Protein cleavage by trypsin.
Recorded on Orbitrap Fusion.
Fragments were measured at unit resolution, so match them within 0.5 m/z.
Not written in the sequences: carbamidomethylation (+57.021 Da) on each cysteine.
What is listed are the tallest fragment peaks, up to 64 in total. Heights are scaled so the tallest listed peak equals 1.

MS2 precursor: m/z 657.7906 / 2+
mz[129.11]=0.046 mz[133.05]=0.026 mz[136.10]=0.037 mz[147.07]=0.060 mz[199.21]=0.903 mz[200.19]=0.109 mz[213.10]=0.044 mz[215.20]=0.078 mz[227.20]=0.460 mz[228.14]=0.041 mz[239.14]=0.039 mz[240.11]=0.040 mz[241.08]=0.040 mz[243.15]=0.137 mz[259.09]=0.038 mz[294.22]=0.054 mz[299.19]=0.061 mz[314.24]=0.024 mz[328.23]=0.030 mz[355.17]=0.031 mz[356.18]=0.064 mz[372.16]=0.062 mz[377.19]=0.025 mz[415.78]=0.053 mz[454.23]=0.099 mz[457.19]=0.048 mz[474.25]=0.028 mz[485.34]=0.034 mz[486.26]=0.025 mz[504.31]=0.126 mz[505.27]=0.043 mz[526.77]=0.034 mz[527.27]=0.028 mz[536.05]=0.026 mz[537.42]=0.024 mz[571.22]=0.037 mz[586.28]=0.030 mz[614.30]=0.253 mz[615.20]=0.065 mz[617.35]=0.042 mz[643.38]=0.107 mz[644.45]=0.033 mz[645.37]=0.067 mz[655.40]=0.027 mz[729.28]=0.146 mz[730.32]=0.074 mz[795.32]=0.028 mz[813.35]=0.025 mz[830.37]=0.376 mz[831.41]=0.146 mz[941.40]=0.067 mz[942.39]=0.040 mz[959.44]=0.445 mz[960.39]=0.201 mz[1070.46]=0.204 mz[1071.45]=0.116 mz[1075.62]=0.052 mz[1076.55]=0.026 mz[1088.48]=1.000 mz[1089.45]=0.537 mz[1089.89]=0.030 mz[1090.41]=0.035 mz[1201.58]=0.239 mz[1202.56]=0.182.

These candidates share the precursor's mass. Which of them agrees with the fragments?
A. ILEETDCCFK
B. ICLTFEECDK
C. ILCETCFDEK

Which one? A, ILEETDCCFK.

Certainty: 99%
Peak identities: 129.11 = y1-H2O | 147.07 = y1 | 199.21 = a2 | 227.20 = b2 | 294.22 = y2 | 328.23 = a3 | 415.78 = y6 2+ | 454.23 = y3 | 485.34 = b4 | 586.28 = b5 | 614.30 = y4 | 615.20 = y4 isotope | 729.28 = y5 | 730.32 = y5 isotope | 813.35 = y6-NH3 | 830.37 = y6 | 831.41 = y6 isotope | 941.40 = y7-H2O | 959.44 = y7 | 960.39 = y7 isotope | 1070.46 = y8-H2O | 1088.48 = y8 | 1089.45 = y8 isotope | 1201.58 = y9 | 1202.56 = y9 isotope